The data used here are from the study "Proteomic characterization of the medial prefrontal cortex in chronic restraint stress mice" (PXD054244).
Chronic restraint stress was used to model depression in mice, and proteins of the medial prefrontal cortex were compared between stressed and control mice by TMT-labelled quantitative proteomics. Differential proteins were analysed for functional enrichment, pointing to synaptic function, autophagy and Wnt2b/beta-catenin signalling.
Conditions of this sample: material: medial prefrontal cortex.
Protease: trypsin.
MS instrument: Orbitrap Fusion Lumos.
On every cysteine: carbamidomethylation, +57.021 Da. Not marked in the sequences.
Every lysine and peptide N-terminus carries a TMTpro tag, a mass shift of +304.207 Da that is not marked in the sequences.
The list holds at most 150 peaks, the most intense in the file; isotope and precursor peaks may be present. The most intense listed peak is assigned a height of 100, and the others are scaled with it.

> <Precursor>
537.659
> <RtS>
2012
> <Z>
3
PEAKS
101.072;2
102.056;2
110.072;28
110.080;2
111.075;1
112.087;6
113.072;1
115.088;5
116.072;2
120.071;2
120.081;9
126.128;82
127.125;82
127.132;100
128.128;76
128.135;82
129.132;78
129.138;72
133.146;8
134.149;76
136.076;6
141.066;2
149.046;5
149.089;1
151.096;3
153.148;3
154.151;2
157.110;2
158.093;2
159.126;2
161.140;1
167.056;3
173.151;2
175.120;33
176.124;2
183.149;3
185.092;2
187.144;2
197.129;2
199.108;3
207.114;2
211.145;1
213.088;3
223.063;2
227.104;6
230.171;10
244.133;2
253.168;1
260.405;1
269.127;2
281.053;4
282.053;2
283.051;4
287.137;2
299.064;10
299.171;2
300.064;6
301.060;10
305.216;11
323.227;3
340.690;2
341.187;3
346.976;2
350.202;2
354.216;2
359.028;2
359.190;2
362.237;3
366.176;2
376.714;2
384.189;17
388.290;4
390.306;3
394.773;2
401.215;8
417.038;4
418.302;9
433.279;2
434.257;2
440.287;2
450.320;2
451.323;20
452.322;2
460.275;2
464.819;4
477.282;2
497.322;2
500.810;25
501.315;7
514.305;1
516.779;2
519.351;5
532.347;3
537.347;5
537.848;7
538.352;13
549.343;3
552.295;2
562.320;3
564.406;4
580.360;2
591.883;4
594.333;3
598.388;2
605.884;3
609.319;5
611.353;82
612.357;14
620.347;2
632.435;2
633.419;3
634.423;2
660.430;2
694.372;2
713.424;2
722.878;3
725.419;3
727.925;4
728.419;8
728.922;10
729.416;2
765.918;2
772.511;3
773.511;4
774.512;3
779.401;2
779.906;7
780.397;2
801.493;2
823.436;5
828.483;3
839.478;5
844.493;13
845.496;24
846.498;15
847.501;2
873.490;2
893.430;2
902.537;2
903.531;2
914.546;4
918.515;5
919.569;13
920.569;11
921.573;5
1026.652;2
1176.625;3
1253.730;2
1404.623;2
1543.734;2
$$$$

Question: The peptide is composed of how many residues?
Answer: Length: 11 residues.

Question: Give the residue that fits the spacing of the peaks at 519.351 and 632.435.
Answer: Gap 113.084: leucine or isoleucine (L/I), residue mass 113.084.

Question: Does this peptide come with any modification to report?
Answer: No reportable modification.

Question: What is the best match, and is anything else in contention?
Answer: ITLRPDPLPER
Certainty: confident

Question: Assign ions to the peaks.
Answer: y1 175.120 | y3 401.215 | y4 514.305 | y5 611.353 | y7 823.436 | b1 418.302 | b2 519.351 | b3 632.435 | b4²⁺ 394.773 | b6²⁺ 500.810 | b7²⁺ 549.343 | b8²⁺ 605.884 | y1-H2O 157.110 | y1-NH3 158.093 | y2-NH3 287.137 | y3-NH3 384.189 | y5-NH3 594.333 | y10-NH3 1176.625 | a1 390.306 | imm. E 102.056 | imm. R-NH3 112.087 | whole tag 305.216 | tag reporter 126.128 | tag reporter 127.125 | tag reporter 127.132 | tag reporter 128.128 | tag reporter 128.135 | tag reporter 129.132 | tag reporter 129.138 | tag reporter 133.146 | tag reporter 134.149 | y1 13C 176.124 | b6²⁺ 13C 501.315 | y5 13C 612.357

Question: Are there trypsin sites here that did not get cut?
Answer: None.

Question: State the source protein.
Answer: YLP motif-containing protein 1 (Ylpm1, Q9R0I7), residues 904 to 914.

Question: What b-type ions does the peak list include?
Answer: b1, b2, b3, b4, b6, b7 and b8.